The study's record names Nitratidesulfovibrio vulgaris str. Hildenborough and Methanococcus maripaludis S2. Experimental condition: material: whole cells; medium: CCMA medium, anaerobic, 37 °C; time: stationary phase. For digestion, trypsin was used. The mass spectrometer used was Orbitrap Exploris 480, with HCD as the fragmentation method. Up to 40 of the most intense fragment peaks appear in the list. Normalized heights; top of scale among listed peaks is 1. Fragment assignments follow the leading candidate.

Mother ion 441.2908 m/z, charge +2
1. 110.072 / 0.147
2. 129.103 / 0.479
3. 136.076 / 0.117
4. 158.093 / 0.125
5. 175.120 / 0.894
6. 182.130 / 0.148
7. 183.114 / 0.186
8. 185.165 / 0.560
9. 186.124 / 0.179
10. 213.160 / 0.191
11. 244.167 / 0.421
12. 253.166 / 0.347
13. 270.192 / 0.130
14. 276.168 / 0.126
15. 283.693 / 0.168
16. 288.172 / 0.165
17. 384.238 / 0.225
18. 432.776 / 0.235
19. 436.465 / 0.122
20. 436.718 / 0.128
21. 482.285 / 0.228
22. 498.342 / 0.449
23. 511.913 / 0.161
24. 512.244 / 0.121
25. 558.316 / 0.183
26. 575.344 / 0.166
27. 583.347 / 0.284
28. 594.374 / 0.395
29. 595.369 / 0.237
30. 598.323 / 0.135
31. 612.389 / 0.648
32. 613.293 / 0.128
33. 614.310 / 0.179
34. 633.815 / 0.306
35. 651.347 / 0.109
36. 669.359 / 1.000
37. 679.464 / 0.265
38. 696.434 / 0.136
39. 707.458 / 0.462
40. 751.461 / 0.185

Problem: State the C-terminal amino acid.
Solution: Arginine, written R.

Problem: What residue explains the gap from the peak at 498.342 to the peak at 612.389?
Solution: Observed difference: 114.047. Matching residue: asparagine (N). Residue mass: 114.043.

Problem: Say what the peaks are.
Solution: 175.120 (y1+) | 612.389 (y5+) | 707.458 (b6+) | 498.342 (y4+) | 594.374 (b5+) | 253.166 (b2-NH3+) | 679.464 (a6+) | 432.776 (precursor-NH3++) | 384.238 (b3+) | 751.461 (y6-NH3+) | 270.192 (b2+) | 158.093 (y1-NH3+)

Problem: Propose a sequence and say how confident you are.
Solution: LRNPLLR
Estimated confidence: 0.95

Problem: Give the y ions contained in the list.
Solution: y1, y4 and y5.